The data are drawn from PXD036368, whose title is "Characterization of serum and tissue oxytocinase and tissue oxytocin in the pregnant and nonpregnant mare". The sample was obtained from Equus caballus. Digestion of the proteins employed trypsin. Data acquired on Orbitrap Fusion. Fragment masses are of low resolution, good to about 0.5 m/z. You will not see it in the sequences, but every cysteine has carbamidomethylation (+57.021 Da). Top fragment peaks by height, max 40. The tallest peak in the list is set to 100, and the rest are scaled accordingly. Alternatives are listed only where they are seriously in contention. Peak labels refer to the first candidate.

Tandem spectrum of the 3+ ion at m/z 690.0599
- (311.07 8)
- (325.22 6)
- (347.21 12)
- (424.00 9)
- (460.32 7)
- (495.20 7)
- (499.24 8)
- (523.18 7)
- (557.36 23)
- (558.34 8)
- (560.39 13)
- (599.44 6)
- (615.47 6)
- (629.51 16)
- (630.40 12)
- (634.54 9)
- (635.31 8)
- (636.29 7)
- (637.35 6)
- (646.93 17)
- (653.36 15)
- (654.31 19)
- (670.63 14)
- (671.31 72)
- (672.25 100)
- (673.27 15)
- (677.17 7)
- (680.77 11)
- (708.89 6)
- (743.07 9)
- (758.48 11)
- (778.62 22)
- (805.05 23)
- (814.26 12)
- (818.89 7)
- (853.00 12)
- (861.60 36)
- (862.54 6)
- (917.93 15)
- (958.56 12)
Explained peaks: 311.07 b3-18, 347.21 y3, 460.32 y4, 495.20 b5-18, 499.24 b10^2, 599.44 b12^2, 646.93 b13-18^2, 743.07 y14^2, 758.48 y7, 778.62 y15^2, 805.05 b16^2 or y16-18^2, 814.26 y16^2, 861.60 b17^2, 917.93 b18^2, 958.56 y9
Plausible peptides:
1. EAQLAAENLGISLANLLLSK	good, 90%
Molecular formula: C91H158N24O30
Mass error: +0.1 ppm
Protein match: hydroxymethylbilane synthase (HMBS, A0A3Q2H2I1)
Position in protein: 308-327
Organism: Equus caballus